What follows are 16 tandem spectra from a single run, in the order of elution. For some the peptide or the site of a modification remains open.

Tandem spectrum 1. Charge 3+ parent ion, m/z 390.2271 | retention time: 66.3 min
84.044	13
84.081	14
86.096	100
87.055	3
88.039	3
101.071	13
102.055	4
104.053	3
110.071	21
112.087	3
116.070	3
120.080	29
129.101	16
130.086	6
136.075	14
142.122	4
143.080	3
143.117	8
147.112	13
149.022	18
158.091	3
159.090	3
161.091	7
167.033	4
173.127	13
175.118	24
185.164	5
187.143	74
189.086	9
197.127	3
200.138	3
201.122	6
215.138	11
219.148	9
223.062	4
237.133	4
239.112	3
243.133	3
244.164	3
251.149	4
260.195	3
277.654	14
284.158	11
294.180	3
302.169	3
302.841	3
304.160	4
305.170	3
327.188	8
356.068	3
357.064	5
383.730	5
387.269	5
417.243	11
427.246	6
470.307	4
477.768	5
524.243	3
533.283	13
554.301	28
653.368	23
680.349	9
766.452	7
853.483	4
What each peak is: no assignments
Peptide: unidentified

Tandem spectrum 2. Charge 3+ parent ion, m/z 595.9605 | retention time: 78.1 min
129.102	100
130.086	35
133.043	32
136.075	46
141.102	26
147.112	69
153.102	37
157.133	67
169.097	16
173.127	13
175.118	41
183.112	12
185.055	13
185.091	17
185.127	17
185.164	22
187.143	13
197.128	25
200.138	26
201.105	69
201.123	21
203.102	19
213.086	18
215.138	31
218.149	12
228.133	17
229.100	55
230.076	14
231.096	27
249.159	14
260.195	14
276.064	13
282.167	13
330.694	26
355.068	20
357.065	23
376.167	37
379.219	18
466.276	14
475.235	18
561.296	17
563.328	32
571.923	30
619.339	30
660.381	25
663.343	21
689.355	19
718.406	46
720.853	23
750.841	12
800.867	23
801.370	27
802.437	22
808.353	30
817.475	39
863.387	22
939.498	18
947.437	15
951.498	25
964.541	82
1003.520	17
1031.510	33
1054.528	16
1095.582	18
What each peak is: [(175.12, "y1"), (561.30, "y5"), (689.36, "y6"), (802.44, "y7"), (939.50, "y8"), (1054.53, "y9"), (663.34, "y12 2+"), (720.85, "y13 2+"), (800.87, "y14 2+"), (185.13, "b2"), (157.13, "a2"), (133.04, "imm. C(cam)"), (801.37, "y14 2+ isotope")]
Peptide: ALC[Carbamidomethyl]DATVDHLQASIDR via the M+1 peak (prob. 99%)
Modified residues: carbamidomethylation on C3; Chemical formula: C73H121N23O27S; Calculated monoisotopic mass: 1783.8523 Da; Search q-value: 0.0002; Protein's organism: Sparus aurata; Residues the ladder does not order: A1-L2, A5-V7, A12-D15

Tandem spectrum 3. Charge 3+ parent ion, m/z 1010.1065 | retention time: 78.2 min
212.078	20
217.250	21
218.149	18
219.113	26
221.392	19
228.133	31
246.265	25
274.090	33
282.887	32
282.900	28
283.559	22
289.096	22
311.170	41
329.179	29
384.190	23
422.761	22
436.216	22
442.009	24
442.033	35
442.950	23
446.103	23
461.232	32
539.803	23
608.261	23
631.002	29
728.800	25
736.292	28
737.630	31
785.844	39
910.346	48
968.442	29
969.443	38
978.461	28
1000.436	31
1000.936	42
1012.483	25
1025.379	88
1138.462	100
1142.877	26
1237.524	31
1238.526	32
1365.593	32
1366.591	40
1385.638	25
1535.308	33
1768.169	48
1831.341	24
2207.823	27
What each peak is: [(218.15, "y2"), (461.23, "y4"), (736.29, "y6"), (910.35, "y8"), (1025.38, "y9"), (1138.46, "y10"), (1237.52, "y11"), (1365.59, "y13"), (228.13, "b2"), (329.18, "b3"), (311.17, "b3-H2O"), (289.10, "internal-C[Carbamidomethyl]GA"), (1238.53, "y11 isotope"), (1366.59, "y13 isotope")]
Peptide: VQTIQGEPISC[Carbamidomethyl]C[Carbamidomethyl]QC[Carbamidomethyl]GAVLDSSC[Carbamidomethyl]DNEAK via the M+2 peak (prob. 90%)
Modified residues: carbamidomethylation on C11, carbamidomethylation on C12, carbamidomethylation on C14 and carbamidomethylation on C22; Chemical formula: C119H196N36O48S4; Calculated monoisotopic mass: 3025.2886 Da; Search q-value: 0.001; Protein's organism: Sparus aurata; Residues the ladder does not order: V1-Q2, I4-C14, G15-A16, C22-D23, N24-E25, A26-K27

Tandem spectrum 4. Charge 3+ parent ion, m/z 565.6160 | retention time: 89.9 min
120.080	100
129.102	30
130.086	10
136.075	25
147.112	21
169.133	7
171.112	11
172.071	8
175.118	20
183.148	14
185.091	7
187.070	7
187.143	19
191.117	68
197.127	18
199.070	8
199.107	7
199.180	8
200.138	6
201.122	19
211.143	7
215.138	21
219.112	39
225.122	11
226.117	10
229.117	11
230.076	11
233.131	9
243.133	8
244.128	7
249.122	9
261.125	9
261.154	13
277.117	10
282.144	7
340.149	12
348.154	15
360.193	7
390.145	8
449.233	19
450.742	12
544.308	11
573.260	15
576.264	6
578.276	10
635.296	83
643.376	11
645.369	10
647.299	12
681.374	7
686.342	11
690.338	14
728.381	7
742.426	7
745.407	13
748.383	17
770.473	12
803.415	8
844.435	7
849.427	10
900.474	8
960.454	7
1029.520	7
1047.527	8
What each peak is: [(147.11, "y1"), (261.15, "y2"), (449.23, "y4"), (225.12, "y4 2+"), (578.28, "y5"), (635.30, "y6"), (748.38, "y7"), (849.43, "y8"), (1047.53, "y10"), (219.11, "b2"), (348.15, "b3"), (576.26, "b5"), (647.30, "b6"), (129.10, "y1-H2O"), (130.09, "y1-NH3"), (244.13, "y2-NH3"), (1029.52, "y10-H2O"), (191.12, "a2"), (171.11, "internal-IG"), (187.07, "internal-DA"), (187.14, "internal-TI-CO"), (197.13, "internal-TI-H2O"), (199.11, "internal-PT"), (201.12, "internal-LD-CO"), (215.14, "internal-TI"), (229.12, "internal-LD"), (243.13, "internal-EL"), (249.12, "internal-FE-CO"), (277.12, "internal-FE"), (120.08, "imm. F")]
Peptide: AFELDAPTTIGESTNK via the M+1 peak (prob. 99%)
Modified residues: none; Chemical formula: C73H116N18O28; Calculated monoisotopic mass: 1692.8206 Da; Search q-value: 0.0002; Protein's organism: Sparus aurata; Residues the ladder does not order: A1-F2, L4-D5, P7-T8, S13-T14

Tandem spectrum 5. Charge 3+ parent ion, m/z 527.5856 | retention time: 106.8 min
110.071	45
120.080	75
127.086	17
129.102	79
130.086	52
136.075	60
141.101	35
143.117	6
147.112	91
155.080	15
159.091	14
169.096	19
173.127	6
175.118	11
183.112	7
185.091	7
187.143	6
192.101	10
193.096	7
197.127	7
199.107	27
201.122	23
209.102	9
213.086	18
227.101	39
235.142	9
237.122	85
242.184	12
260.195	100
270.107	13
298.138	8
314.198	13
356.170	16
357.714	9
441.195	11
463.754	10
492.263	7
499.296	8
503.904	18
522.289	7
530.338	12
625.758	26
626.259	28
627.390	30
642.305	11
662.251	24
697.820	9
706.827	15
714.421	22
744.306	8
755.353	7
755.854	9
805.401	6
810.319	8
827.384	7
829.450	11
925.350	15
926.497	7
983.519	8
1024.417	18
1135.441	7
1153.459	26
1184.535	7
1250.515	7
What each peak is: [(147.11, "y1"), (260.20, "y2"), (522.29, "y4"), (805.40, "y7"), (1184.54, "y10"), (642.31, "y11 2+"), (706.83, "y12 2+"), (755.35, "y13 2+"), (503.90, "y13 3+"), (169.10, "b2"), (298.14, "b3"), (129.10, "y1-H2O"), (130.09, "y1-NH3"), (242.18, "y2-H2O"), (697.82, "y12-H2O 2+"), (141.10, "a2"), (441.20, "internal-PEVD"), (120.08, "imm. F"), (755.85, "y13 2+ isotope")]
Peptide: APEVDIEGPEFDIK, carrying a sodium ion in place of a proton (+21.982 Da) at an undetermined site (prob. 90%)
Protein's organism: Sparus aurata

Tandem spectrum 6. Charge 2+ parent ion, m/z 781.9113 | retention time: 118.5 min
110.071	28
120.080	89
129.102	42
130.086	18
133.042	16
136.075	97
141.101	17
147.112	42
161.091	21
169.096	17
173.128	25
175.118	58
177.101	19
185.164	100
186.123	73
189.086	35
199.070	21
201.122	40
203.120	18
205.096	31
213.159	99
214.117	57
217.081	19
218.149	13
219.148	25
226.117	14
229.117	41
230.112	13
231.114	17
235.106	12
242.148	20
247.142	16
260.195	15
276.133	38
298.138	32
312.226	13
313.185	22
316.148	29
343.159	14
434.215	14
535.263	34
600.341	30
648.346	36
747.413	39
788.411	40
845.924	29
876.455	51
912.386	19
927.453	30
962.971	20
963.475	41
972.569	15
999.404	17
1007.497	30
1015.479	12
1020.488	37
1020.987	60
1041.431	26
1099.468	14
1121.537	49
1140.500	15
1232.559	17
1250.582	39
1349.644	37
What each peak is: [(175.12, "y1"), (434.22, "y3"), (535.26, "y4"), (648.35, "y5"), (747.41, "y6"), (876.46, "y7"), (1007.50, "y8"), (1121.54, "y9"), (1250.58, "y10"), (1349.64, "y11"), (213.16, "b2"), (312.23, "b3"), (1232.56, "y10-H2O"), (185.16, "a2"), (343.16, "internal-VEN")]
Peptide: LVVENMEVLTQMR via the M+1 peak (prob. 99%)
Modified residues: none; Chemical formula: C66H116N18O21S2; Calculated monoisotopic mass: 1560.8004 Da; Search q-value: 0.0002; Protein's organism: Sparus aurata; Residues the ladder does not order: L1-V2, Q11-M12

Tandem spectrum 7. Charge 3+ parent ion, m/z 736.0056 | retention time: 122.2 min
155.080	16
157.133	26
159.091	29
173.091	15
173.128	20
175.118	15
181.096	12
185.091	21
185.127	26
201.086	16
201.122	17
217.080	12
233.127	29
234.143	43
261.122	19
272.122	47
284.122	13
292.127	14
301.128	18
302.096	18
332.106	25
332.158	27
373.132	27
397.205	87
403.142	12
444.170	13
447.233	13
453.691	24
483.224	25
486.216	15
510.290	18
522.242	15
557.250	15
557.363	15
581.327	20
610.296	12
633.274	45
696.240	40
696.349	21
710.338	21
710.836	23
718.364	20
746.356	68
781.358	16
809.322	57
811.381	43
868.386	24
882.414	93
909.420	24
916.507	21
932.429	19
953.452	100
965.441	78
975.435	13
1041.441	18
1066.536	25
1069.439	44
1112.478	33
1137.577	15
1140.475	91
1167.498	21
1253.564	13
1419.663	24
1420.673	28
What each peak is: [(234.14, "y2"), (397.21, "y3"), (510.29, "y4"), (581.33, "y5"), (696.35, "y6"), (811.38, "y7"), (882.41, "y8"), (953.45, "y9"), (1066.54, "y10"), (1137.58, "y11"), (932.43, "y17 2+"), (272.12, "b3"), (696.24, "b7"), (809.32, "b8"), (1069.44, "b10"), (1140.48, "b11"), (1253.56, "b12"), (1041.44, "a10"), (1112.48, "a11"), (155.08, "internal-AT-H2O"), (157.13, "internal-AI-CO"), (173.09, "internal-AT"), (185.13, "internal-AI"), (201.09, "internal-AE"), (217.08, "internal-TD"), (233.13, "internal-PY-CO"), (261.12, "internal-PY"), (302.10, "internal-ADD"), (332.16, "internal-PYA"), (373.13, "internal-AADD")]
Peptide: AAEATDDIPYAIAADDAIYSK with a sodium ion in place of a proton (+21.982 Da) (unlocalised) (prob. 90%)
Protein's organism: Sparus aurata

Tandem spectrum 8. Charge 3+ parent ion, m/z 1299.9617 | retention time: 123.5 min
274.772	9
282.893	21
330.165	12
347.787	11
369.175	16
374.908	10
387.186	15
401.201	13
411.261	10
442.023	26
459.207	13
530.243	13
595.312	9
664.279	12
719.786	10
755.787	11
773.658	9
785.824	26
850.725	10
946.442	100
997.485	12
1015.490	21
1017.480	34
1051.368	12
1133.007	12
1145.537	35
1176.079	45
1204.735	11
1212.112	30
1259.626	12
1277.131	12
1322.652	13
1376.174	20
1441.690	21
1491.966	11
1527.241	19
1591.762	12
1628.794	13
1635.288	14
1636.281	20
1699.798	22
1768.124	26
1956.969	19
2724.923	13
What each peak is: [(664.28, "y6"), (946.44, "y9"), (1017.48, "y10"), (1145.54, "y12"), (1628.79, "y16"), (1956.97, "y19"), (1212.11, "y24 2+"), (1527.24, "y30 2+"), (1591.76, "y31 2+"), (1635.29, "y32 2+"), (1699.80, "y33 2+"), (387.19, "b4"), (1015.49, "b10"), (369.18, "b4-H2O"), (997.49, "b10-H2O"), (330.17, "internal-SEL"), (401.20, "internal-ASEL"), (459.21, "internal-SELE")]
Peptide: VASELESEGLMAEEAPAVQAQQ[Deamidated]QELLGAAPGKDEADSK (prob. 20%) / VASELESEGLMAEEAPAVQAQQQELLGAAPGKDEADSK via the M+1 peak (prob. 20%) / VASELESEGLMAEEAPAVQAQ[Deamidated]QQELLGAAPGKDEADSK (prob. 20%) / VASELESEGLMAEEAPAVQAQQQ[Deamidated]ELLGAAPGKDEADSK (prob. 10%) / other (prob. 30%)

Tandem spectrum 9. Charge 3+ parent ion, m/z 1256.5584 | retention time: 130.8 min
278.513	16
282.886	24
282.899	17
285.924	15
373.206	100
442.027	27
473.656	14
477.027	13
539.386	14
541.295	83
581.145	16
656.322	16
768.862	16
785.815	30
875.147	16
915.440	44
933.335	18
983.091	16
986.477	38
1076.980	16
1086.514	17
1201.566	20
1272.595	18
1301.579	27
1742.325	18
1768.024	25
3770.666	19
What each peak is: [(373.21, "y3"), (541.30, "y5"), (656.32, "y6"), (915.44, "y9"), (986.48, "y10"), (1201.57, "y12"), (1272.60, "y13")]
Peptide: SAGLSLLAGVYDEDDDDGEENAEEASQAGTTDPAPEK via the M+1 peak (prob. 55%) / other (prob. 45%)

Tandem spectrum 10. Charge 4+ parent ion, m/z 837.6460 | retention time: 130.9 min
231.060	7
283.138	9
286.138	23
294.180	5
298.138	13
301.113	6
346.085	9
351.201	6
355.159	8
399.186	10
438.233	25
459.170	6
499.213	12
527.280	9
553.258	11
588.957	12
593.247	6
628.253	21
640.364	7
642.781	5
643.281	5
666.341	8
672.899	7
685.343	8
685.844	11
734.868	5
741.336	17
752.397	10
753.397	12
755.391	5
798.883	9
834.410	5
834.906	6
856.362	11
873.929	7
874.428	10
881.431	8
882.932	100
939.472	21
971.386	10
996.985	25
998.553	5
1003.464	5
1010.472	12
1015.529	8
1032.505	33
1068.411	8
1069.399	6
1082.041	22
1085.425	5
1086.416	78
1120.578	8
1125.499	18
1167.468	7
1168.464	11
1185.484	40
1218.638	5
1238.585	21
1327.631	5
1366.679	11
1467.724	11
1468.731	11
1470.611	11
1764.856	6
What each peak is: [(294.18, "y2"), (351.20, "y3"), (438.23, "y4"), (553.26, "y5"), (666.34, "y6"), (881.43, "y8"), (1010.47, "y9"), (1125.50, "y10"), (1238.59, "y11"), (1366.68, "y12"), (1467.72, "y13"), (798.88, "y14 2+"), (834.41, "y15 2+"), (1764.86, "y16"), (882.93, "y16 2+"), (588.96, "y16 3+"), (939.47, "y17 2+"), (996.99, "y18 2+"), (1032.51, "y19 2+"), (1082.04, "y20 2+"), (283.14, "b3"), (499.21, "b5"), (628.25, "b6"), (741.34, "b7"), (856.36, "b8"), (971.39, "b9"), (1086.42, "b10"), (1185.48, "b11"), (1470.61, "b14"), (873.93, "y16-H2O 2+"), (1068.41, "b10-H2O"), (1069.40, "b10-NH3"), (1167.47, "b11-H2O"), (1168.46, "b11-NH3"), (231.06, "internal-DD"), (286.14, "internal-VAD"), (298.14, "internal-PAE"), (346.09, "internal-DDD"), (399.19, "internal-PAET"), (459.17, "internal-LDDD"), (527.28, "internal-PAETK"), (640.36, "internal-PAETKL"), (834.91, "y15 2+ isotope"), (874.43, "y16-H2O 2+ isotope"), (1468.73, "y13 isotope")]
Peptide: PANSEELDDDVVADLPAETKLDESQIDSGFK (prob. 99%)
Modified residues: none; Chemical formula: C142H223N35O58; Calculated monoisotopic mass: 3346.5576 Da; Precursor error: -0.8 ppm; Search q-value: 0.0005; Residues the ladder does not order: P1-N3, S4-E5, S24-Q25, F30-K31

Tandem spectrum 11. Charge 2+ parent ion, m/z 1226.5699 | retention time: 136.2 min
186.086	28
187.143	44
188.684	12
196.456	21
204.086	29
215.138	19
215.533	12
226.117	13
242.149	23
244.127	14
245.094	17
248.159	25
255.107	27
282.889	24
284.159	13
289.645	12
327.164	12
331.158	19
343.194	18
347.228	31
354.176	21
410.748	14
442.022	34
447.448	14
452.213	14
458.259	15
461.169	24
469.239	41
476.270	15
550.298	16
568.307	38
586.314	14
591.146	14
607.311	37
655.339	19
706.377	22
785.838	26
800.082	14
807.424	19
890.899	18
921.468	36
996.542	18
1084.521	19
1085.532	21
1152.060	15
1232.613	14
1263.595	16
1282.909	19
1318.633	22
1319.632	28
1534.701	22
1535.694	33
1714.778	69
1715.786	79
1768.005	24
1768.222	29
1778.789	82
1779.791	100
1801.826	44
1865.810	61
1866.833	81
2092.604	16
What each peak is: [(248.16, "y2"), (347.23, "y3"), (476.27, "y4"), (607.31, "y5"), (706.38, "y6"), (807.42, "y7"), (921.47, "y8"), (1084.52, "y9"), (1318.63, "y11"), (1534.70, "y13"), (1778.79, "y15"), (1865.81, "y16"), (215.14, "b2"), (343.19, "b3"), (586.31, "b6"), (458.26, "y4-H2O"), (1801.83, "y16-CH4SO"), (469.24, "b5-H2O"), (568.31, "b6-H2O"), (655.34, "b7-H2O"), (187.14, "a2"), (226.12, "internal-GSV-H2O"), (244.13, "internal-GSV"), (284.16, "internal-VSP"), (331.16, "internal-GSVS"), (461.17, "internal-PM[Oxidation]TD"), (1085.53, "y9 isotope"), (1319.63, "y11 isotope"), (1535.69, "y13 isotope"), (1779.79, "y15 isotope")]
Peptide: TLQGSVSPM[Oxidation]TDSFYNTVMEVTK via the M+1 peak (prob. 85%) / other (prob. 15%)
Modified residues: oxidation on M9; Chemical formula: C105H167N25O38S2; Calculated monoisotopic mass: 2450.1345 Da; Residues the ladder does not order: T1-L2, G4-V6, P8-M9, T10-D11, S12-F13, T21-K22

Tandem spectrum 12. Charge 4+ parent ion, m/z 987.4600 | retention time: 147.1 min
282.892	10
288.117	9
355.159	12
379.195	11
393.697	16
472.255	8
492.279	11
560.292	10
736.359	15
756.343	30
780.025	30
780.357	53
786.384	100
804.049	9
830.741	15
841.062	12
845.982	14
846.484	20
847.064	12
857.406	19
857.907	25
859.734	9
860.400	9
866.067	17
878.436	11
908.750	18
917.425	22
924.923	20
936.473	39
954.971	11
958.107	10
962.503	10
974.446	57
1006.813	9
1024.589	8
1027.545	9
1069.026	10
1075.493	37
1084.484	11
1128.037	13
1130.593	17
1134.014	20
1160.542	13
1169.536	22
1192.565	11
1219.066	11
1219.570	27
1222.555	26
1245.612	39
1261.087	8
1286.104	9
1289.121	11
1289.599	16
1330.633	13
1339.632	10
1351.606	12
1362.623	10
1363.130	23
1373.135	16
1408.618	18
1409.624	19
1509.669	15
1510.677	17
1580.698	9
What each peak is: [(560.29, "y4"), (786.38, "y6"), (393.70, "y6 2+"), (917.43, "y7"), (974.45, "y8"), (1075.49, "y9"), (1222.56, "y10"), (1351.61, "y11"), (1408.62, "y12"), (1509.67, "y13"), (1084.48, "b10"), (924.92, "b16 2+"), (1134.01, "b20 2+"), (756.34, "b20 3+"), (1169.54, "b21 2+"), (780.03, "b21 3+"), (1219.07, "b22 2+"), (1362.62, "b25 2+"), (908.75, "b25 3+"), (1580.70, "b29 2+"), (1261.09, "b23-NH3 2+"), (288.12, "internal-TGE"), (355.16, "internal-PEQ"), (780.36, "b21 3+ isotope"), (1219.57, "b22 2+ isotope"), (1363.13, "b25 2+ isotope"), (1409.62, "y12 isotope"), (1510.68, "y13 isotope")]
Peptide: DRPEISSPSDFEHTIHVGFDAVTGEFTGMPEQWAR via the M+1 peak (prob. 90%)
Modified residues: none; Chemical formula: C174H253N47O57S; Calculated monoisotopic mass: 3944.8064 Da; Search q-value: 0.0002; Protein's organism: Sparus aurata; Residues the ladder does not order: D1-D10, F11-H16, V17-D20, P30-E31, Q32-R35

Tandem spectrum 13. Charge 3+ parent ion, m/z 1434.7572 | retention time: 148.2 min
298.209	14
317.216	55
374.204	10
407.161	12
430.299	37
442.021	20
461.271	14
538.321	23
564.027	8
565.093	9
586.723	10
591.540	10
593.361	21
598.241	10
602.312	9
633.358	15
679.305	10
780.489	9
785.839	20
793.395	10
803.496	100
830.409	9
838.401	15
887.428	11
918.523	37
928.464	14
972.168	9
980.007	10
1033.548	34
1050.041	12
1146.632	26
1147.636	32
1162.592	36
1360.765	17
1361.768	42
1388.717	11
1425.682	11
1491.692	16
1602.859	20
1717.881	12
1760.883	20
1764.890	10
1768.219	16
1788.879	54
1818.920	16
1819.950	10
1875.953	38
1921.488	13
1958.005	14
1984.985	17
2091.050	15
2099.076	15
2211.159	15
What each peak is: [(317.22, "y3"), (430.30, "y4"), (593.36, "y5"), (803.50, "y7"), (918.52, "y8"), (1033.55, "y9"), (1146.63, "y10"), (1360.77, "y12"), (1602.86, "y14"), (1717.88, "y15"), (1818.92, "y16"), (1875.95, "y17"), (298.21, "b3"), (461.27, "b4"), (633.36, "b6"), (1162.59, "b11"), (838.40, "b15 2+"), (1788.88, "b16"), (1984.99, "b18"), (2211.16, "b20"), (1958.01, "y18-NH3"), (1760.88, "a16"), (374.20, "internal-PLY"), (538.32, "internal-PVLLD"), (1147.64, "y10 isotope"), (1361.77, "y12 isotope")]
Peptide: LALYTAC[Carbamidomethyl]GGVRPQQC[Carbamidomethyl]LPVLLDVGTDNQTLLDDPLYIGLK via the M+2 peak (prob. 99%)
Modified residues: carbamidomethylation on C7 and carbamidomethylation on C15; Chemical formula: C191H311N49O59S2; Calculated monoisotopic mass: 4299.2283 Da; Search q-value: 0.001; Protein's organism: Sparus aurata; Residues the ladder does not order: L1-L3, T5-A6, C7-R11, P12-C15, P17-V18, D21-V22, N26-Q27, T28-L29, P33-L34, G37-K39

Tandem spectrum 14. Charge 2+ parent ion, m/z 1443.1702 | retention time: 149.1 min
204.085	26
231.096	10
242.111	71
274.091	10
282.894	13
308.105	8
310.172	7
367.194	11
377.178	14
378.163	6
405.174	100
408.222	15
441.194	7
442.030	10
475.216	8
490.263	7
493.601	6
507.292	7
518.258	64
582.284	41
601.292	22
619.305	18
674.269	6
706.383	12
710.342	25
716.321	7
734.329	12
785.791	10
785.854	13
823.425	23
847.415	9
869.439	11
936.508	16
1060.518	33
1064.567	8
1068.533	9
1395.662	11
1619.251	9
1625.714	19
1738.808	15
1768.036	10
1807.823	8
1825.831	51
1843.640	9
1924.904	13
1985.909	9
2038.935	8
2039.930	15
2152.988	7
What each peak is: [(408.22, "y3"), (507.29, "y4"), (706.38, "y6"), (869.44, "y7"), (1068.53, "y9"), (1985.91, "y17"), (231.10, "b2"), (378.16, "b3"), (490.26, "y4-NH3")]
Peptide: TEFC[Carbamidomethyl]LFTAQEDLETMQAYAQVFNK via the M+1 peak (prob. 90%)
Modified residues: carbamidomethylation on C4; Chemical formula: C128H190N30O42S2; Calculated monoisotopic mass: 2883.3095 Da; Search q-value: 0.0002; Residues the ladder does not order: T1-E2, C4-T7, A8-M15, Q16-A17, A19-Q20, F22-K24

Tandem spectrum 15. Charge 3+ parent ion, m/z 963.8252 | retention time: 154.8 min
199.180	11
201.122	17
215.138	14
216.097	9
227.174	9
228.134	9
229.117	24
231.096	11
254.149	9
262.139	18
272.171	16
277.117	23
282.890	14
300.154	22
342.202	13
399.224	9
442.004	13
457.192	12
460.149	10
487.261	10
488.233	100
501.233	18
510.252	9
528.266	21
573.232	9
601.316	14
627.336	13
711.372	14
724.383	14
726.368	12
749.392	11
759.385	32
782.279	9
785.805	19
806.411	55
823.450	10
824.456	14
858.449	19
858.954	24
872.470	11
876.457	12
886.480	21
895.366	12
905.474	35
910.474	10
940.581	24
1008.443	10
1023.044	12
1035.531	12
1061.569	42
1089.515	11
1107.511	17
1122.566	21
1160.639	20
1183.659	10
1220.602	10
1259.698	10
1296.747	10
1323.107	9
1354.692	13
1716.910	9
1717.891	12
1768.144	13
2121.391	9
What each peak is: [(262.14, "y2"), (601.32, "y5"), (759.39, "y7"), (872.47, "y8"), (1035.53, "y9"), (1122.57, "y10"), (215.14, "b2"), (488.23, "b5"), (895.37, "b8"), (1008.44, "b9"), (1107.51, "b10"), (1220.60, "b11"), (711.37, "y13-H2O 2+"), (1089.52, "b10-H2O"), (342.20, "internal-LID")]
Peptide: ITESGEYDLVLIDFGLSYISALPEDK via the M+2 peak (prob. 90%)
Modified residues: none; Chemical formula: C132H203N27O45; Calculated monoisotopic mass: 2886.4426 Da; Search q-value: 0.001; Protein's organism: Sparus aurata; Residues the ladder does not order: I1-T2, E3-G5, E6-D8, I12-L16, S20-A21, L22-E24, D25-K26

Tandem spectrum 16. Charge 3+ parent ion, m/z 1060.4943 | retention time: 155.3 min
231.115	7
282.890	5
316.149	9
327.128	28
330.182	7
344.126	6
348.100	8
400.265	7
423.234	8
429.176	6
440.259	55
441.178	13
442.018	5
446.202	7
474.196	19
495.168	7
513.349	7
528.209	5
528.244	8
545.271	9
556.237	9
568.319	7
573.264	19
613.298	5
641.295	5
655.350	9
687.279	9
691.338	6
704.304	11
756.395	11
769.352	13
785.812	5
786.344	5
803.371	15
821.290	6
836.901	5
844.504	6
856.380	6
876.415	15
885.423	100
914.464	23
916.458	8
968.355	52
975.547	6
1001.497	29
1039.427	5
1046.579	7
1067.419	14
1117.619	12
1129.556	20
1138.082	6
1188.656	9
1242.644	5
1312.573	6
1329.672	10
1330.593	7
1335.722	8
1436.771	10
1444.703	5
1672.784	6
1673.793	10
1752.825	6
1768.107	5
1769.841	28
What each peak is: [(440.26, "y4"), (568.32, "y5"), (655.35, "y6"), (756.40, "y7"), (914.46, "y9"), (1001.50, "y10"), (1129.56, "y11"), (1242.64, "y12"), (1329.67, "y13"), (1444.70, "y14"), (1672.78, "y16"), (836.90, "y16 2+"), (1769.84, "y17"), (885.42, "y17 2+"), (348.10, "b3"), (495.17, "b4"), (821.29, "b7"), (968.36, "b8"), (1067.42, "b9"), (423.23, "y4-NH3"), (1752.83, "y17-NH3"), (876.42, "y17-H2O 2+"), (1039.43, "a9"), (231.12, "internal-VM"), (316.15, "internal-DSL"), (327.13, "internal-PDN"), (330.18, "internal-VMV"), (344.13, "internal-PMD"), (441.18, "internal-PPMD"), (474.20, "internal-FPDN"), (528.21, "internal-PPMDS"), (573.26, "internal-PDNFV"), (641.30, "internal-PPMDSL"), (704.30, "internal-PDNFVM"), (1673.79, "y16 isotope")]
Peptide: C[Pyro-carbamidomethyl]GFFPDNFVMVIPPMDSLQSGTTSQPPAR (prob. 70%) / other (prob. 30%)

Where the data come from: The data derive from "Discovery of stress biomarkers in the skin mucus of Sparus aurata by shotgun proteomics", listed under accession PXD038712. The sample was taken from Sparus aurata. The peptides come from proteins digested with trypsin. Data acquired on Q Exactive.